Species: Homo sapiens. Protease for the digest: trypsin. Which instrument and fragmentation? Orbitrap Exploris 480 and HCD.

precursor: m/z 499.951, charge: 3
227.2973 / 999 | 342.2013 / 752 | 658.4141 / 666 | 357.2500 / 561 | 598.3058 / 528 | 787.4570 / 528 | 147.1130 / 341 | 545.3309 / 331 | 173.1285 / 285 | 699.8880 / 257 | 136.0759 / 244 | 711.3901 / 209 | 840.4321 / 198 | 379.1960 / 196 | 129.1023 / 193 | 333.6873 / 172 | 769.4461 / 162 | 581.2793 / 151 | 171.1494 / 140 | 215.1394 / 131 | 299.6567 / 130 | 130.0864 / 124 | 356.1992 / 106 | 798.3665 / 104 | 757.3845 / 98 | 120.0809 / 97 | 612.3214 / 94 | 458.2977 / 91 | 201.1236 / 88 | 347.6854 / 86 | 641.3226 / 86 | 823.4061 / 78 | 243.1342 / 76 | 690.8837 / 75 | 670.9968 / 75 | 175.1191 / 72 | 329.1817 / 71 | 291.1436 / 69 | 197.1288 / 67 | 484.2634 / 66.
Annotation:
147.1130  y1 +K
357.2500  y3 +PL
458.2977  y4 +T
545.3309  y5 +S
658.4141  y6 +L
787.4570  y7 +E
699.8880  y12 2+
484.2634  b4
598.3058  b5 +N
299.6567  b5 2+
711.3901  b6 +L
356.1992  b6 2+
840.4321  b7 +E
129.1023  y1-H2O
130.0864  y1-NH3
769.4461  y7-H2O
690.8837  y12-H2O 2+
581.2793  b5-NH3
291.1436  b5-NH3 2+
347.6854  b6-NH3 2+
823.4061  b7-NH3
173.1285  LS-CO internal
201.1236  LS internal
215.1394  LE-CO internal
243.1342  LE internal
Plausible peptides:
- VNRNNLELSTPLK (99%)
Formula: C64H112N20O21 | Intensity explained: 63% | From protein: Vitamin K-dependent protein S (PROS1, P07225) | Protein positions: 579-591 | Neutral mass: 1496.831 Da